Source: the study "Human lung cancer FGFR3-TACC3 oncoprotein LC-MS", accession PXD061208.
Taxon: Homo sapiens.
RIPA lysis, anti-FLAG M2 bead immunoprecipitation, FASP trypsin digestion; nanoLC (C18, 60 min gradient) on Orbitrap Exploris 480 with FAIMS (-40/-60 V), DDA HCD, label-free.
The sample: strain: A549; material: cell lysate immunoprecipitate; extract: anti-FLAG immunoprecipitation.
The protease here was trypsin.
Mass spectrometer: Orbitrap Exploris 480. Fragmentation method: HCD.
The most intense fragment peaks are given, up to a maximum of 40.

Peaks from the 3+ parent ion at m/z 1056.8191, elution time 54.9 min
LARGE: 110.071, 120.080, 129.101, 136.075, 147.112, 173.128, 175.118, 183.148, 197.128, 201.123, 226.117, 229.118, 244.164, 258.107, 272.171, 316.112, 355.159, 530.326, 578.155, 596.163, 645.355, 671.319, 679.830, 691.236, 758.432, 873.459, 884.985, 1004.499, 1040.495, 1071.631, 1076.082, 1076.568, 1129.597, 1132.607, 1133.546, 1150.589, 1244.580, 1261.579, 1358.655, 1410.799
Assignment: FGAEDLFKELEGEESEPQEMDIDEILR (confidence 90%)
Mass error: -4.3 ppm; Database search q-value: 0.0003; Protein match: Chromodomain-helicase-DNA-binding protein 2 (CHD2, O14647); Organism: Homo sapiens
Peak annotations:
175.118,y1
530.326,y4
645.355,y5
758.432,y6
873.459,y7
1004.499,y8
1133.546,y9
1358.655,y11
679.830,y11^2+
1244.580,y10-NH3
671.319,y11-NH3^2+
201.123,int(DL-CO)
226.117,int(PQ)
229.118,int(DL)
258.107,int(QE)
316.112,int(AED)
355.159,int(EPQ)
120.080,imm F